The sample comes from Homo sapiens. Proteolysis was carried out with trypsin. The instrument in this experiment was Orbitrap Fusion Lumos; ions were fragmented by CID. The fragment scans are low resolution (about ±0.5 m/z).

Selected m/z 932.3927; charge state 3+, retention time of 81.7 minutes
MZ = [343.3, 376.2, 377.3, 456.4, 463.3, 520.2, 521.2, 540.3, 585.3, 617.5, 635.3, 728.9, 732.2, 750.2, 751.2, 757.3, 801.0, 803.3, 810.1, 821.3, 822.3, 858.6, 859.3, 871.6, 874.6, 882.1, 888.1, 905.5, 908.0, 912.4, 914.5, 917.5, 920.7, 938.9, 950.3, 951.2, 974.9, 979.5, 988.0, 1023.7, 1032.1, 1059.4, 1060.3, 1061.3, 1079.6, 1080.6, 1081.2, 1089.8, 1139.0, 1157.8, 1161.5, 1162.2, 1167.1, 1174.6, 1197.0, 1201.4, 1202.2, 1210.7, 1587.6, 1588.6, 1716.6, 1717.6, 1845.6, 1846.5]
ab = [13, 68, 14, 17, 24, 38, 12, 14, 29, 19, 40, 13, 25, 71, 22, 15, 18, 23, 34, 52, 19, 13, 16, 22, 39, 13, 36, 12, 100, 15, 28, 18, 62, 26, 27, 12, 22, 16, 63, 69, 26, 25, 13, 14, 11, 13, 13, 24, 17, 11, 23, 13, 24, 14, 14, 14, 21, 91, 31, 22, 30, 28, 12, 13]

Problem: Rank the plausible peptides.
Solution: (tmt)-ILEGDNGMDS(ph)DMEEEADDGSK(tmt) - confident, 99%

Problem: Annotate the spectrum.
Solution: 343.3: b1 | 376.2: y1 | 377.3: y1 iso1 | 456.4: b2 | 463.3: y2 | 520.2: y3 | 521.2: y3 iso1 | 540.3: y8++ | 585.3: b3 | 635.3: y4 | 728.9: b11++ | 732.2: y5-H2O | 750.2: y5 | 751.2: y5 iso1 | 757.3: b5 | 803.3: y6-H2O | 810.1: b13-H3PO4++ | 821.3: y6 | 822.3: y6 iso1 | 859.3: b13++ | 874.6: b14-H3PO4++ | 914.5: b14-H2O++ | 938.9: b15-H3PO4++ | 950.3: y7 | 951.2: y7 iso1 | 988.0: b15++ | 1023.7: b16++ | 1032.1: b17-H3PO4++ | 1059.4: b8 | 1060.3: b8 iso1 | 1079.6: y8 | 1081.2: b17++ | 1157.8: b19-H2O++ | 1161.5: b20-H3PO4++ or y19-H2O++ | 1167.1: b19++ | 1174.6: b9 | 1201.4: b20-H2O++ | 1210.7: b20++ | 1587.6: b12 | 1588.6: b12 iso1 | 1716.6: b13 | 1717.6: b13 iso1 | 1845.6: b14 | 1846.5: b14 iso1

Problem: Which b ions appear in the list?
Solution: b1, b2, b3, b5, b8, b9, b11, b12, b13, b14, b15, b16, b17, b19 and b20.

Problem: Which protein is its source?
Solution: Caspase activity and apoptosis inhibitor 1 (CAAP1, Q9H8G2), residues 194 to 214.

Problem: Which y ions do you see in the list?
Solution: y1, y2, y3, y4, y5, y6, y7 and y8.